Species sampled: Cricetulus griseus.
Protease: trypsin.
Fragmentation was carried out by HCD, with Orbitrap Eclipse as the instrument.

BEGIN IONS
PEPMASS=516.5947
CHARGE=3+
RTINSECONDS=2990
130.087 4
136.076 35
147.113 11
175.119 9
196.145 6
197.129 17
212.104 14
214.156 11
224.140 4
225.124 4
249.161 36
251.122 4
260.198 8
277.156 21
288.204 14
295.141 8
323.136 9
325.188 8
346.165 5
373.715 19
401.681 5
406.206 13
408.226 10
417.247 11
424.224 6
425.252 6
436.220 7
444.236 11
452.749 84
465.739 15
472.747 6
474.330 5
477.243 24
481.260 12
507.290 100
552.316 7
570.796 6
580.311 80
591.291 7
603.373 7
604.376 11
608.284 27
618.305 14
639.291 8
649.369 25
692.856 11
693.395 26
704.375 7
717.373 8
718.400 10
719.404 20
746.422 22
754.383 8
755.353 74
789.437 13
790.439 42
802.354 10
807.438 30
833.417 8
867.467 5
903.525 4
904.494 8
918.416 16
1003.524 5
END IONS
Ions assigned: {"175.12": "y1 +R", "288.20": "y2 +L", "552.32": "y4 +TY", "649.37": "y5 +P", "325.19": "y5²⁺", "746.42": "y6 +P", "373.72": "y6²⁺", "1003.52": "y8 +EQ", "570.80": "y9²⁺ +H", "692.86": "y11²⁺ +PF", "802.35": "b6", "401.68": "b6²⁺", "136.08": "Imm-Y"}
Hits:
- YPFHEQPPTYLR, 99%
Modified residues: none
Elemental formula: C74H102N18O19
Matched intensity: 16%
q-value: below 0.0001
Order not fixed by the main ion series: P2-F3, E5-Q6, T9-Y10
Another precursor seems to contribute: IYFMAGSSR/2 at m/z 516.25, with b2 277.16, y4 406.21, b3 424.22, y5 477.24, y6 608.28, y7 755.35, y8 918.42